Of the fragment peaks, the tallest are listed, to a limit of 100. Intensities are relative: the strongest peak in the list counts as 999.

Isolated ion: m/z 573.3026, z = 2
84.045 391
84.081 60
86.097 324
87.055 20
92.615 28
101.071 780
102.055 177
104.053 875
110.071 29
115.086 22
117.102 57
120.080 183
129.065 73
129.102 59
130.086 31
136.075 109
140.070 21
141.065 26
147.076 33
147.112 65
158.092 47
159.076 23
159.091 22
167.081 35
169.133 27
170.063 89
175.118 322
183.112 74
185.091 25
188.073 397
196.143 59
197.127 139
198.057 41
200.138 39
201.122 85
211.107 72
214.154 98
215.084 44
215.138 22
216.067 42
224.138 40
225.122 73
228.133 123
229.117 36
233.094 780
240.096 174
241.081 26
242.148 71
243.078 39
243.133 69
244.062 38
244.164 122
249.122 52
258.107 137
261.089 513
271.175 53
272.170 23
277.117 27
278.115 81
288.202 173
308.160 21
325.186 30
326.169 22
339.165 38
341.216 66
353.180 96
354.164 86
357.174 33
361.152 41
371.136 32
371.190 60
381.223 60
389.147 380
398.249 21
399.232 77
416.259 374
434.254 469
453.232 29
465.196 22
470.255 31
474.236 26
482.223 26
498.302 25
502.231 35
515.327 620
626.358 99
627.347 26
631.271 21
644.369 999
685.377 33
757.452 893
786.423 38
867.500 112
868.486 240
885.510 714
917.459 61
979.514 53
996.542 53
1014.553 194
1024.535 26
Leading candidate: MEQLEVQLR - 0.99
Chemical formula: C48H84N14O16S
Calculated mass: 1144.5910 Da
Precursor error: -0.3 ppm
Bonds covered: 8 of 8
Protein match: Tropomyosin alpha-3 chain-like (LOC115581997, A0A671UX99)
Species: Sparus aurata
Measured neutral mass: 1144.591 Da
Peak identities: 84.045 immonium E-H2O; 86.097 immonium L/I; 101.071 immonium Q; 102.055 immonium E; 104.053 immonium M; 158.092 y1-NH3; 175.118 y1; 200.138 VQ-CO internal; 201.122 EV-CO internal; 211.107 EV-H2O internal; 214.154 QL-CO internal; 215.138 LE-CO internal; 225.122 LE-H2O internal; 228.133 VQ internal; 229.117 EV internal; 233.094 a2; 240.096 EQ-H2O internal; 242.148 QL internal; 243.078 b2-H2O; 243.133 LE internal; 258.107 EQ internal; 261.089 b2; 271.175 y2-NH3; 288.202 y2; 339.165 EVQ-H2O internal; 341.216 VQL internal; 353.180 EQL-H2O internal; 357.174 EVQ internal; 361.152 a3; 371.136 b3-H2O; 371.190 EQL internal; 389.147 b3; 398.249 y3-H2O; 399.232 y3-NH3; 416.259 y3; 434.254 y7-H2O++; 470.255 QLEV internal; 474.236 a4; 498.302 y4-NH3; 502.231 b4; 515.327 y4; 626.358 y5-H2O; 627.347 y5-NH3; 631.271 b5; 644.369 y5; 757.452 y6; 867.500 y7-H2O; 868.486 y7-NH3; 885.510 y7; 996.542 y8-H2O; 1014.553 y8

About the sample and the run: Sample organism: Sparus aurata. The sample: material: skin mucus; treatment: hypoxia. Peptides were produced with trypsin as the protease. Recorded on Q Exactive.